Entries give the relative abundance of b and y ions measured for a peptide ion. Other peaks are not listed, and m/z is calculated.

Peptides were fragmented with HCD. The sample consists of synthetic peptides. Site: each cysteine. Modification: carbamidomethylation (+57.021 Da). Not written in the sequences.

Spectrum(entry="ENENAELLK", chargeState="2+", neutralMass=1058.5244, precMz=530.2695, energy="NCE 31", peaks=[(147.1128, 1.000, "y1"), (244.0928, 0.356, "b2"), (260.1969, 0.767, "y2"), (344.2054, 0.061, "y6(2+)"), (373.1354, 0.165, "b3"), (373.2809, 0.238, "y3"), (502.3235, 0.147, "y4"), (687.4036, 0.130, "y6"), (800.3421, 0.017, "b7"), (816.4462, 0.187, "y7"), (913.4261, 0.020, "b8"), (930.4891, 0.011, "y8")])

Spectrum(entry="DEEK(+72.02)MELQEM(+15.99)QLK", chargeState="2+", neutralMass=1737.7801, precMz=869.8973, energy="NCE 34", peaks=[(147.1128, 0.571, "y1"), (245.0768, 0.853, "b2"), (260.1969, 0.180, "y2"), (374.1194, 0.374, "b3"), (388.2554, 0.128, "y3"), (535.2908, 0.352, "y4"), (574.2355, 0.782, "b4"), (664.3334, 0.455, "y5"), (792.3920, 0.450, "y6"), (796.8445, 0.146, "b12(2+)"), (905.4761, 0.666, "y7"), (1034.5187, 0.826, "y8"), (1165.5592, 1.000, "y9"), (1365.6753, 0.183, "y10")])

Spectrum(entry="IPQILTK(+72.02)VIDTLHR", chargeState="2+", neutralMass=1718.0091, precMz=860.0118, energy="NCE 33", peaks=[(175.1190, 0.365, "y1"), (211.1441, 0.149, "b2"), (312.1779, 0.125, "y2"), (339.2027, 0.983, "b3"), (425.2619, 0.047, "y3"), (452.2867, 0.520, "b4"), (526.3096, 0.459, "y4"), (527.3062, 0.155, "y8(2+)"), (565.3708, 0.097, "b5"), (577.8300, 0.030, "y9(2+)"), (641.3365, 0.246, "y5"), (666.4185, 0.027, "b6"), (690.9141, 0.031, "y11(2+)"), (754.4206, 0.414, "y6"), (754.9434, 0.033, "y12(2+)"), (803.4698, 0.363, "y13(2+)"), (853.4890, 0.521, "y7"), (866.5346, 0.051, "b7"), (965.6030, 0.052, "b8"), (1053.6051, 0.403, "y8"), (1154.6528, 0.997, "y9"), (1193.7140, 0.020, "b10"), (1267.7368, 1.000, "y10"), (1380.8209, 0.380, "y11"), (1508.8795, 0.229, "y12"), (1605.9323, 0.030, "y13")])

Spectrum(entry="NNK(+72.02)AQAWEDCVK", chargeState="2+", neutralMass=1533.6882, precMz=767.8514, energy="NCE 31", peaks=[(147.1128, 0.811, "y1"), (229.0931, 0.127, "b2"), (418.6840, 0.073, "y6(2+)"), (429.2092, 1.000, "b3"), (500.2463, 0.281, "b4"), (521.2388, 0.154, "y4"), (628.3049, 0.125, "b5"), (650.2814, 0.025, "y5"), (653.8085, 0.060, "y10(2+)"), (885.4213, 0.117, "b7"), (1129.4908, 0.021, "b9")])

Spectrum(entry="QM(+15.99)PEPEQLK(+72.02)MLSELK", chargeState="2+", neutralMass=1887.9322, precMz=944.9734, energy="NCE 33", peaks=[(147.1128, 0.203, "y1"), (260.1969, 0.153, "y2"), (276.1013, 0.471, "b2"), (476.2715, 0.259, "y4"), (502.1966, 0.043, "b4"), (589.3555, 0.203, "y5"), (694.3787, 0.400, "y11(2+)"), (720.3961, 0.313, "y6"), (807.4264, 0.149, "y13(2+)"), (920.5121, 0.278, "y7"), (969.4346, 0.047, "b8"), (1033.5962, 0.185, "y8"), (1161.6548, 0.155, "y9"), (1169.5507, 0.051, "b9"), (1290.6974, 0.076, "y10"), (1387.7501, 1.000, "y11"), (1516.7927, 0.096, "y12"), (1613.8455, 0.776, "y13")])

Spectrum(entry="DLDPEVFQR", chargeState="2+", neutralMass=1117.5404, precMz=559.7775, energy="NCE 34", peaks=[(175.1190, 0.146, "y1"), (229.1183, 0.260, "b2"), (303.1775, 0.039, "y2"), (344.1452, 0.065, "b3"), (388.2085, 0.280, "y6(2+)"), (441.1980, 0.014, "b4"), (450.2459, 0.173, "y3"), (549.3143, 0.282, "y4"), (669.3090, 0.009, "b6"), (678.3569, 0.244, "y5"), (775.4097, 1.000, "y6"), (890.4366, 0.170, "y7")])